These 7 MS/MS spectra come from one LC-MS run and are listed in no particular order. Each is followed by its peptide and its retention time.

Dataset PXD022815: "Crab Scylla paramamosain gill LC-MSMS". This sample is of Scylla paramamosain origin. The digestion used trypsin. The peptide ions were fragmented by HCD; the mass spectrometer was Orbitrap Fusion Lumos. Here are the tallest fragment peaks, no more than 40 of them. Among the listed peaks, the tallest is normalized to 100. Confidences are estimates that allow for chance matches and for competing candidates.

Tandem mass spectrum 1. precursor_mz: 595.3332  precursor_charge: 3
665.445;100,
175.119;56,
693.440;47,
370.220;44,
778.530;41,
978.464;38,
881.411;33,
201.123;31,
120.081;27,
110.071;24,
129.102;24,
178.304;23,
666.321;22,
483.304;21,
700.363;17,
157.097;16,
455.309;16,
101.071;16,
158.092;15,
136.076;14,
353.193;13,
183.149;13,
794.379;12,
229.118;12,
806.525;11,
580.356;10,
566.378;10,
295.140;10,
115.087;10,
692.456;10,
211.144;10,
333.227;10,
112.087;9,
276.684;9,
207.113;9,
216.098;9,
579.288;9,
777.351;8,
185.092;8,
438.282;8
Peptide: VGGRIPIIPSQSFQER, secure
Fragment assignments:
101.071,imm Q
112.087,imm R-NH3
120.081,imm F
129.102,a2
157.097,b2
158.092,y1-NH3
175.119,y1
183.149,internal IP-CO
185.092,internal PS
211.144,internal IP
216.098,internal SQ
353.193,b4-NH3
370.220,b4
455.309,a5
483.304,b5
579.288,y4
580.356,b6
665.445,a7
666.321,y5
693.440,b7
777.351,y6-NH3
778.530,a8
794.379,y6
806.525,b8
881.411,y7
978.464,y8
RT (min): 40.0

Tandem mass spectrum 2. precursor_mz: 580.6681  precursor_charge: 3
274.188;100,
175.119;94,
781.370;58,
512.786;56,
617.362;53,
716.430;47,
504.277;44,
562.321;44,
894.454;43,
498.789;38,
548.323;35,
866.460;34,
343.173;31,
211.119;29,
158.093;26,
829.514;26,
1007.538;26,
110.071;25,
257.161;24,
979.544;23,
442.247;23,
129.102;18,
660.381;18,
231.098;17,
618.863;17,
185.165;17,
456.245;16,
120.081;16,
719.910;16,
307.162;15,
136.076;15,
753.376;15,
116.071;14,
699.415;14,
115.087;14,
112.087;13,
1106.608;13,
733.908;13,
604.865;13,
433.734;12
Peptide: ARDNRQGLLVITEVR, secure
Fragment assignments:
112.087,imm R-NH3
158.093,y1-NH3
175.119,y1
211.119,b2-NH3
231.098,internal TE
257.161,y2-NH3
274.188,y2
307.162,b5++
343.173,b3
456.245,b8++
504.277,y4
512.786,b9++
562.321,b10++
617.362,y5
618.863,b11++
660.381,b12-H2O++
699.415,y12++
716.430,y6
733.908,b13++
781.370,b7-NH3
829.514,y7
894.454,b8-NH3
1007.538,b9-NH3
1106.608,b10-NH3
RT (min): 32.8

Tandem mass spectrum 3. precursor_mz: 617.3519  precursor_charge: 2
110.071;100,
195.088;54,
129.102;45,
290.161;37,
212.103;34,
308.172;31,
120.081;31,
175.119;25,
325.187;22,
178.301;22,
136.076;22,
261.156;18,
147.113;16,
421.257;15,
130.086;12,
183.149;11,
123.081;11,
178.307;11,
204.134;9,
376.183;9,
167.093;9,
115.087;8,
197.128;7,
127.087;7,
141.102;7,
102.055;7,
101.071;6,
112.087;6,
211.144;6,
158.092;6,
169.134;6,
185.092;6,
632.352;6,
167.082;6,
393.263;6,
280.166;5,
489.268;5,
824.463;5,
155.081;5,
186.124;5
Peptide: HGLIPNLLDGGK, secure
Fragment assignments:
110.071,imm H
129.102,y1-H2O
130.086,y1-NH3
147.113,y1
167.093,a2
183.149,internal IP-CO
186.124,y2-H2O
195.088,b2
204.134,y2
211.144,internal IP
212.103,internal PN
261.156,y3
290.161,b3-H2O
308.172,b3
325.187,internal IPN
376.183,y4
393.263,a4
421.257,b4
489.268,y5
632.352,b6
RT (min): 45.7

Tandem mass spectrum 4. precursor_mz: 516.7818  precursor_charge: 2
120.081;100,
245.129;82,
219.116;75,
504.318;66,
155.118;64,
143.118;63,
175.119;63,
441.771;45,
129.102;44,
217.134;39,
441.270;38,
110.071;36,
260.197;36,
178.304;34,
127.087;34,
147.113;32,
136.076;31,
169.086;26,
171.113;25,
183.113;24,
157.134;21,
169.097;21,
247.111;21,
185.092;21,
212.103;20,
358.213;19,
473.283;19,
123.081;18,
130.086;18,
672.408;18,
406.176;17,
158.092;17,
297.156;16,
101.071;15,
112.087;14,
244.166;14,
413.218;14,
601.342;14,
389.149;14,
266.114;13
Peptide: M[+15.9949]VNPAPFIK, secure
Fragment assignments:
120.081,imm F
129.102,y1-H2O
130.086,y1-NH3
147.113,y1
183.113,b2-CH4SO
219.116,a2
247.111,b2
260.197,y2
297.156,b3-CH4SO
358.213,internal PFI
413.218,internal PAPF
504.318,y4
672.408,y6
RT (min): 33.4

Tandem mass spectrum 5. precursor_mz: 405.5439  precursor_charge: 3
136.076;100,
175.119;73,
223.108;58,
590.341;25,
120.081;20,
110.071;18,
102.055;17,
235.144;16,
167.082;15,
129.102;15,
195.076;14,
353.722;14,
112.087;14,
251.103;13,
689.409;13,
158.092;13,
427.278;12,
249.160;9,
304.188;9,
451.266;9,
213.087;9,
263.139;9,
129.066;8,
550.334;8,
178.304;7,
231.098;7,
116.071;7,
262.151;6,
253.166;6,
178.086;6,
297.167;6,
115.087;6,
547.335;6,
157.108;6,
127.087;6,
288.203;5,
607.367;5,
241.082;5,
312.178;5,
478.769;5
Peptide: EESYVYLRR, secure
Fragment assignments:
102.055,a1
112.087,imm R-NH3
136.076,imm Y
157.108,y1-H2O
158.092,y1-NH3
175.119,y1
223.108,internal SY-CO
231.098,a2
235.144,internal YV-CO
241.082,b2-H2O
251.103,internal SY
263.139,internal YV
304.188,y4++
353.722,y5++
427.278,y3-NH3
478.769,y7++
590.341,y4-NH3
607.367,y4
689.409,y5-NH3
RT (min): 21.8

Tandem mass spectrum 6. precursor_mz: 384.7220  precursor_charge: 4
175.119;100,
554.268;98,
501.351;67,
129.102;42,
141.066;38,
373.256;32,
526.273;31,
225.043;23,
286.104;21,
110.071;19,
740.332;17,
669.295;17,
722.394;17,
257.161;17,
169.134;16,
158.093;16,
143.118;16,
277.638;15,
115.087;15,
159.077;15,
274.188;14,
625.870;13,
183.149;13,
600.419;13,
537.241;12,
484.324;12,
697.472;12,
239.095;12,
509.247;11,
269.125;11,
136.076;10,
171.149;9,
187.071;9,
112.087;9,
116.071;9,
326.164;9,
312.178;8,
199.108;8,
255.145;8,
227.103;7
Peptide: VADPERGNPVKVVR, secure
Fragment assignments:
112.087,imm R-NH3
143.118,a2
158.093,y1-NH3
175.119,y1
257.161,y2-NH3
269.125,internal GNP
274.188,y2
373.256,y3
484.324,y4-NH3
501.351,y4
554.268,internal PERGN
600.419,y5
625.870,y11++
697.472,y6
RT (min): 16.4

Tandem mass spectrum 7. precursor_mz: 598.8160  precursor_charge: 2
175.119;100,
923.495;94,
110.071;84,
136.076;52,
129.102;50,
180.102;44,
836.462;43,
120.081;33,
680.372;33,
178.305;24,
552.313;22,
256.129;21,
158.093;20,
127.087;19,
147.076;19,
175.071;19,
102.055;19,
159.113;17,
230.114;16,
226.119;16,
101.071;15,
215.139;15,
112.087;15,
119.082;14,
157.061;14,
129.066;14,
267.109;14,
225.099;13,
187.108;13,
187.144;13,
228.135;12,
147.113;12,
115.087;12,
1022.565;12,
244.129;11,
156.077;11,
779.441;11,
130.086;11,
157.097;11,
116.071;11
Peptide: SSVSGVQYTLR, secure
Fragment assignments:
101.071,imm Q
112.087,imm R-NH3
129.102,internal GV-CO
136.076,imm Y
147.076,a2
157.061,b2-H2O
157.097,internal GV
158.093,y1-NH3
159.113,internal SV-CO
175.071,b2
175.119,y1
187.108,internal SV
187.144,internal TL-CO
215.139,internal TL
226.119,internal VSG-H2O
228.135,internal VQ
244.129,internal VSG
256.129,b3-H2O
552.313,y4
680.372,y5
779.441,y6
836.462,y7
923.495,y8
1022.565,y9
RT (min): 28.0